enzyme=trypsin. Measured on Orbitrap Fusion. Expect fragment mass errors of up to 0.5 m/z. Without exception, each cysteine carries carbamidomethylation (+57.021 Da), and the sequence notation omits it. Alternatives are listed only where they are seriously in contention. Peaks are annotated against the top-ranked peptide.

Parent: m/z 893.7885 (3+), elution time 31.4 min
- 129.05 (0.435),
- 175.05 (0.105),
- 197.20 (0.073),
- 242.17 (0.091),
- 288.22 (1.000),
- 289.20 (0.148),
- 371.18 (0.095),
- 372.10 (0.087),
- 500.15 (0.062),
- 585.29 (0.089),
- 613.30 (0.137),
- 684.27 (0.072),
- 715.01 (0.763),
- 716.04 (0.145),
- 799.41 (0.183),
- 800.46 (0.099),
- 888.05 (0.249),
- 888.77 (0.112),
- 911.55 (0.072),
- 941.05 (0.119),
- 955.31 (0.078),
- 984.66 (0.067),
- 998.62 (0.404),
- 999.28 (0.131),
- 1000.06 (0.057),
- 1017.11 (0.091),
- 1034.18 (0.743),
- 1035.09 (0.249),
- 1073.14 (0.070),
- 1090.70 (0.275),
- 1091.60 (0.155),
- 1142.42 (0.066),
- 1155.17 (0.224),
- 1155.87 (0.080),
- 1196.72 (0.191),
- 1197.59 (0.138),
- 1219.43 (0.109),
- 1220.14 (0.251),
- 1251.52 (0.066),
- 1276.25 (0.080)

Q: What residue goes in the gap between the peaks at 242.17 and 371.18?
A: Delta = 129.01; match: glutamate (E) (residue mass 129.04).

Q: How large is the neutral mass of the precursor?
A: 2678.344 Da, which is the difference m/z − 1.00728 multiplied by 3.

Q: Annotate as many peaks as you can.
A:
  175.05 y1
  288.22 y2
  799.41 y7
  715.01 y12(2+)
  911.55 y15(2+)
  955.31 y16(2+)
  998.62 y17(2+)
  1034.18 y18(2+)
  1090.70 y19(2+)
  1155.17 y20(2+)
  1219.43 y21(2+)
  1276.25 y22(2+)
  242.17 b2
  371.18 b3
  500.15 b4
  613.30 b5
  684.27 b6
  1251.52 b11
  941.05 b16(2+)
  1196.72 b21(2+)
  1017.11 b18-H2O(2+)
  585.29 a5
  888.05 p-H2O(3+)
  800.46 y7 13C

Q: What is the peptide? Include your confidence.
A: KLEEIASSFMDCRPTDLGLLDLR (confidence 0.99)